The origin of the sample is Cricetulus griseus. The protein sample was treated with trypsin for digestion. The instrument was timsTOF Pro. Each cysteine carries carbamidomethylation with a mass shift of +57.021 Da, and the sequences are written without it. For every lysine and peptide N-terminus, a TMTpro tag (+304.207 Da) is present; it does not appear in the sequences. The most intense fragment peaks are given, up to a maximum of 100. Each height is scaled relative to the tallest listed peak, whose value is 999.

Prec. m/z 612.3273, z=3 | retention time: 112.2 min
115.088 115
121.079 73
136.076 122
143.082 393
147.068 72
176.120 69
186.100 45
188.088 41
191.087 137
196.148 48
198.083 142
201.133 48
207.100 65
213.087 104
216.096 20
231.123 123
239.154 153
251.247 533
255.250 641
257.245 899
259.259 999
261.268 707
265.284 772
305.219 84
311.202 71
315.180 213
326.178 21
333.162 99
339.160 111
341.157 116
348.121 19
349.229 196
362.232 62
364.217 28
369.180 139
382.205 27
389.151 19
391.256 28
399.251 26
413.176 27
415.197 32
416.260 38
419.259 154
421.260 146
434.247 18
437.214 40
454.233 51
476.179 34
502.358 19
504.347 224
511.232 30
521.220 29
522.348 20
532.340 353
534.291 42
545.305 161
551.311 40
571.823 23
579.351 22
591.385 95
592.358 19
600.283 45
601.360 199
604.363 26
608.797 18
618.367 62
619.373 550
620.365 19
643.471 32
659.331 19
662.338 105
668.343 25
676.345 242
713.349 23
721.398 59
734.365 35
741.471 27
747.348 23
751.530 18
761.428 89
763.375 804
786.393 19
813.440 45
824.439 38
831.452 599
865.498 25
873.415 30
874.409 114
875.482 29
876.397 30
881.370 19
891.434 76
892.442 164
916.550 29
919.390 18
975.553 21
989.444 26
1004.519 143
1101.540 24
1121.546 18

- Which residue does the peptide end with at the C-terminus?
  It is arginine (R).

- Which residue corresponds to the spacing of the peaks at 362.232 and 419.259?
  Spacing 57.027 -> glycine (G), residue mass 57.021.

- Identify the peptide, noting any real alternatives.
  GGLSPDLQSMEQIR
Estimated probability: 99%

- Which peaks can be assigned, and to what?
  348.121 (int(SME)), 362.232 (b1), 389.151 (int(MEQ)), 416.260 (y3), 419.259 (b2), 437.214 (y7-H2O 2+), 476.179 (int(QSME)), 504.347 (a3), 532.340 (b3), 545.305 (y4), 600.283 (y10-NH3 2+), 601.360 (b4-H2O), 608.797 (y10 2+), 619.373 (b4), 676.345 (y5), 763.375 (y6), 813.440 (b6-H2O), 831.452 (b6), 873.415 (y7-H2O), 874.409 (y7-NH3), 891.434 (y7), 1004.519 (y8), 1101.540 (y9-H2O)

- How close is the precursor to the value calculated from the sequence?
  The mass error is +1.2 ppm, as the calculated m/z is 612.3266.

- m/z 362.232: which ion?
  The ion b1 gives the peak at m/z 362.232; it corresponds to the first residue (G), charge 1+.

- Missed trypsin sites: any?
  The peptide contains none.

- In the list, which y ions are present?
  y3, y4, y5, y6, y7, y8 and y10.